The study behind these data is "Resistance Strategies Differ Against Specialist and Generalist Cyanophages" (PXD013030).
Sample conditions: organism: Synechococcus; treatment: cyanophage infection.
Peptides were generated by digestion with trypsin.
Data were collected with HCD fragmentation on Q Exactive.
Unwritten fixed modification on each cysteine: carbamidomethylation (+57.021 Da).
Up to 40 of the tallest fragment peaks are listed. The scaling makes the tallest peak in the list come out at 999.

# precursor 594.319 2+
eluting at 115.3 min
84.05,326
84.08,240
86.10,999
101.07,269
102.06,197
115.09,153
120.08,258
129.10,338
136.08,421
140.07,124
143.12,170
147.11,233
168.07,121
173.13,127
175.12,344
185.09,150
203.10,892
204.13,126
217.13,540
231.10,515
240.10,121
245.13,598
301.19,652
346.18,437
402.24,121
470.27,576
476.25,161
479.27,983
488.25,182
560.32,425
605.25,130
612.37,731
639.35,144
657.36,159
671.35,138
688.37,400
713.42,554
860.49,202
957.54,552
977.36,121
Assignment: TEPFTPLTPGK, 0.99
Mods: none
Elemental formula: C55H86N12O17
Explained intensity: 73%
Backbone bonds with an ion: 8 of 10
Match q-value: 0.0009
Neutral mass: 1186.623 Da
Stretches of unproven order: T1-E2, P6-L7
Fragment annotation: 84.05: E-H2O immonium, 84.08: K-NH3 immonium, 86.10: L/I immonium, 102.06: E immonium, 120.08: F immonium, 129.10: y1-H2O, 147.11: y1, 203.10: a2, 204.13: y2, 217.13: int(PF-CO), 231.10: b2, 245.13: int(PF), 301.19: y3, 346.18: int(PFT), 402.24: y4, 470.27: y9-H2O²⁺, 479.27: y9²⁺, 612.37: y6, 657.36: int(PFTPLT), 713.42: y7, 860.49: y8, 957.54: y9